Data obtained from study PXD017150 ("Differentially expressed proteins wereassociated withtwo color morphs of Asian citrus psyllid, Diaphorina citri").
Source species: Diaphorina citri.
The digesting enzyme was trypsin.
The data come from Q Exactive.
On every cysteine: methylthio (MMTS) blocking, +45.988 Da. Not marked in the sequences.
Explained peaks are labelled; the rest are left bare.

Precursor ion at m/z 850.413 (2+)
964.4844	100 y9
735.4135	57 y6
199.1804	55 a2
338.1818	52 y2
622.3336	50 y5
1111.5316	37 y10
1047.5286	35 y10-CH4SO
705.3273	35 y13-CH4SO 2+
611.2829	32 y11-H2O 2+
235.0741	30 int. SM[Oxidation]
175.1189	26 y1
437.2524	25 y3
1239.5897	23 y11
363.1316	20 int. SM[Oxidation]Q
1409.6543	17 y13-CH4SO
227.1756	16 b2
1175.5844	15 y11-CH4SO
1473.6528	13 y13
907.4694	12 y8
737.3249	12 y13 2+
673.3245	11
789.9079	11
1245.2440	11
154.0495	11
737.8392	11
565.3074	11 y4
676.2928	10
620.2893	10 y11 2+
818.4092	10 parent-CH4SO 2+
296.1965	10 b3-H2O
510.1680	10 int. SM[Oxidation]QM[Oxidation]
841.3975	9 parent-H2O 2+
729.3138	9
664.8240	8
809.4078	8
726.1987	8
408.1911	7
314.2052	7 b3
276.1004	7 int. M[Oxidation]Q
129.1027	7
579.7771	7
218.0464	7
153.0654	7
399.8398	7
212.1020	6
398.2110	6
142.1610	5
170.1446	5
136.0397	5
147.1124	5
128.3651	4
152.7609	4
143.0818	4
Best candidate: LISM[Oxidation]QM[Oxidation]GGDLGQVYR, probability 0.99
Mods: oxidation on M4 and oxidation on M6 | Theoretical neutral mass: 1698.8069 Da | Bonds covered: 12 of 14 | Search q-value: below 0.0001 | Protein's organism: Diaphorina citri | Order taken from the database: G8-D9